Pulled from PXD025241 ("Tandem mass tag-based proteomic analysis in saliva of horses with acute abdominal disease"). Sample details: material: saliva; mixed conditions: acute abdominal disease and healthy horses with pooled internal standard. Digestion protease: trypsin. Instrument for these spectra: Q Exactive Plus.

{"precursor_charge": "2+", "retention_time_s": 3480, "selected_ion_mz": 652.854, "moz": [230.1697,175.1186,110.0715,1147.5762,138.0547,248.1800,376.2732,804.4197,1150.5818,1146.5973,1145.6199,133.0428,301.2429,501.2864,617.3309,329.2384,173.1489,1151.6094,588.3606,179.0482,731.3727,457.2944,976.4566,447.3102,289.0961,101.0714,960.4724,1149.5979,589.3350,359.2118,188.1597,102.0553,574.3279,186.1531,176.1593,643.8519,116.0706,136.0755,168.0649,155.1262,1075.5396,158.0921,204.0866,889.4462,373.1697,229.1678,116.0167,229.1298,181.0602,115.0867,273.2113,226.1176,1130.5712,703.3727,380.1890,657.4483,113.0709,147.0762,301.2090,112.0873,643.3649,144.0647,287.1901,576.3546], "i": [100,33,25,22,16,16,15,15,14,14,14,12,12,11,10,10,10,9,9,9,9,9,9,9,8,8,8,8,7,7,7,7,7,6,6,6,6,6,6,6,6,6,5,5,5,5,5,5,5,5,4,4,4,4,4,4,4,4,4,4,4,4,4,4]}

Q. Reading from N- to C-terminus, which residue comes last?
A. It is arginine (R).

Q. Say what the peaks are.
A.
- immonium E, 102.0553
- immonium R-NH3, 112.0873
- y(1)-NH3, 158.0921
- y(1), 175.1186
- y(2)-NH3, 229.1298
- cleaved tag, 230.1697
- a(1), 301.2429
- b(1), 329.2384
- b(3), 501.2864
- y(6), 574.3279
- precursor-H2O++, 643.8519
- y(7), 703.3727
- b(5), 731.3727
- y(8), 804.4197
- b(7), 889.4462
- b(8), 960.4724

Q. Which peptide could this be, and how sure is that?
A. [TMT6plex]-VGDTEASAVAR - high

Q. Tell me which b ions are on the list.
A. b1, b3, b5, b7 and b8.

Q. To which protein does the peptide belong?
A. Alpha-1-B glycoprotein (A1BG, F6VJR6), residues 447 to 457.

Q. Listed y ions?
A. y1, y6, y7 and y8.

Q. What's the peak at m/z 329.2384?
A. Peak m/z 329.2384 -> b(1): the first residue (V), charge 1+.